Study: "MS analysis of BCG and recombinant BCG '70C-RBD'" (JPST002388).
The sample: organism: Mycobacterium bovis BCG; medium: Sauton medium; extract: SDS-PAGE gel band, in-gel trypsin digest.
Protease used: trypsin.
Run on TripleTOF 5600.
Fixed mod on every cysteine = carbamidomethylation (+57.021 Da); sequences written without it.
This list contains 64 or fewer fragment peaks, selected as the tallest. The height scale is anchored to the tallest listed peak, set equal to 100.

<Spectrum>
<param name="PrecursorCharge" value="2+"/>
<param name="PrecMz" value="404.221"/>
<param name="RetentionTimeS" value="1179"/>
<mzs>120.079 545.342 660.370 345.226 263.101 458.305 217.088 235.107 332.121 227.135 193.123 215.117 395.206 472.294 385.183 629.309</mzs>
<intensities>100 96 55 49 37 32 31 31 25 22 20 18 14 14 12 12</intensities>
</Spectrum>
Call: FDSILGR
Probability correct: 99%
Molecular formula: C36H58N10O11
Monoisotopic mass: 806.4287 Da
Explained intensity: 78%
Bonds covered: 4 of 6
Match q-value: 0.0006
Neutral mass: 806.427 Da
Labelled peaks: 120.079 imm(F), 215.117 y2-NH3, 235.107 a2, 263.101 b2, 332.121 b3-H2O, 345.226 y3, 458.305 y4, 545.342 y5, 660.370 y6